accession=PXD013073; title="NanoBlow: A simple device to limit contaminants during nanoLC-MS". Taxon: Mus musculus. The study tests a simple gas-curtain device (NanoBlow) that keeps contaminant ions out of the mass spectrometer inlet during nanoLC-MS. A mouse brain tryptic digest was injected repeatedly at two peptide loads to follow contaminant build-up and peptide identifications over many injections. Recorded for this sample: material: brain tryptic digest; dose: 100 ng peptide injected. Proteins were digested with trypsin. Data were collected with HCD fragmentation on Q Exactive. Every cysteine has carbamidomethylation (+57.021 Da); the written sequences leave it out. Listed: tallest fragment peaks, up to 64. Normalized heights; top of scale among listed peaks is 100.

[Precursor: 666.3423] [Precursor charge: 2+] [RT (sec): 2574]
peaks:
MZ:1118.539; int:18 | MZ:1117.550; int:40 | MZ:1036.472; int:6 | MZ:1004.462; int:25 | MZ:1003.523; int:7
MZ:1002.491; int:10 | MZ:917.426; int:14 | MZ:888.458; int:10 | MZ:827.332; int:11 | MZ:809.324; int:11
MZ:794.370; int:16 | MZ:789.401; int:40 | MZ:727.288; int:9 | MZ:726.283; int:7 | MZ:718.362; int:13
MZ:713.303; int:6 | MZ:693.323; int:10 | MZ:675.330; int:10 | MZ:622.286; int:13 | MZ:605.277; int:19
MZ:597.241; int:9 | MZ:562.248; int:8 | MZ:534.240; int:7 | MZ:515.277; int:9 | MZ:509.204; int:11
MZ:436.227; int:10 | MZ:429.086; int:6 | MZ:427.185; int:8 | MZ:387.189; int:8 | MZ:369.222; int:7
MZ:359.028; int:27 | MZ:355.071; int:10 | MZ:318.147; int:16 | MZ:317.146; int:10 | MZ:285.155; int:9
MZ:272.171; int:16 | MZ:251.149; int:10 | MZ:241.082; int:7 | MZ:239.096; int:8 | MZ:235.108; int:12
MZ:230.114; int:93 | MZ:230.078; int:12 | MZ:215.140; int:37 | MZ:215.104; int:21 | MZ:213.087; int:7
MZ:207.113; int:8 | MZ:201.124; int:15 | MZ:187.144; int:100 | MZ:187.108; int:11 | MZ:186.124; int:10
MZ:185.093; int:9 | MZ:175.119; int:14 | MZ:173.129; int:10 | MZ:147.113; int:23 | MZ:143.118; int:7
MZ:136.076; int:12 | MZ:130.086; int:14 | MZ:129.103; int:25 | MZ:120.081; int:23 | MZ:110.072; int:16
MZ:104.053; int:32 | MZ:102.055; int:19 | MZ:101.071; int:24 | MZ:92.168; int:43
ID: TLDNVAIAEEEK, 99%
PTMs: none
Calculated monoisotopic mass: 1330.6616 Da
From protein: (E3-independent) E2 ubiquitin-conjugating enzyme UBE2O (Ube2o, Q6ZPJ3)
Position in protein: 864-875
Taxon: Mus musculus
Order not fixed by the main ion series: T1-L2
Peak assignments:
147.113 → y1
534.240 → y4
605.277 → y5
718.362 → y6
789.401 → y7
888.458 → y8
1002.491 → y9
1117.550 → y10
215.140 → b2
129.103 → y1-18
130.086 → y1-17
387.189 → y3-18
436.227 → y8-17^2
427.185 → b4-17
187.144 → a2
285.155 → int. NVA
102.055 → immonium E